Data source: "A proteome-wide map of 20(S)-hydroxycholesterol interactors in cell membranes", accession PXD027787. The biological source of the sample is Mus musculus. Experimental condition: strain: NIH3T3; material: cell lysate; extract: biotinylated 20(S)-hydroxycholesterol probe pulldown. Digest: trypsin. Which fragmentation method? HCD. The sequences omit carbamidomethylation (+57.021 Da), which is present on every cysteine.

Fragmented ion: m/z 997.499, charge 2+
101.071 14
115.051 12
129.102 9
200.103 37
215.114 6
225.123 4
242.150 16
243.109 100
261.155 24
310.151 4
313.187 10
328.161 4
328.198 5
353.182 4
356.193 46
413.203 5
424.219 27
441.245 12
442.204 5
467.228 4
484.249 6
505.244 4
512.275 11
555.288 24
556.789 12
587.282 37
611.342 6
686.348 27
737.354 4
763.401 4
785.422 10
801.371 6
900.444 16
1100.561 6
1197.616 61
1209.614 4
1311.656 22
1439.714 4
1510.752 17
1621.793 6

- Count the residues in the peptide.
  Number of residues: 17.

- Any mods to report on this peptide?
  Yep: carbamylation on the N-terminus.

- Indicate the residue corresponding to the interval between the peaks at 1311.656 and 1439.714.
  A residue mass of 128.059, that of glutamine (Q), matches the observed gap of 128.058.

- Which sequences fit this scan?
  [+43.0058]-AQIQAQNPSIDVVYYNK
Estimated probability: 90%

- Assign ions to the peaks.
  101.071	imm Q
115.051	b1
129.102	y1-18
200.103	int. QA
215.114	a2
242.150	int. QI
243.109	b2
261.155	y2
313.187	int. IQA
328.161	int. QAQ
328.198	a3
356.193	b3
413.203	int. PSID
424.219	y3
441.245	int. QIQA
442.204	int. QAQN
467.228	b4-17
484.249	b4
555.288	b5
587.282	y4
611.342	int. PSIDVV
686.348	y5
785.422	y6
900.444	y7
1100.561	y9
1197.616	y10
1311.656	y11
1439.714	y12
1510.752	y13
1621.793	y14-17

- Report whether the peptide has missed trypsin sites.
  The peptide contains none.

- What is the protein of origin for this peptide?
  Sideroflexin-3 (Sfxn3, Q91V61), residues 303 to 319.

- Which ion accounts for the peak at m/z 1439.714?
  m/z 1439.714: y12, the last 12 residues (QNPSIDVVYYNK), charge 1+.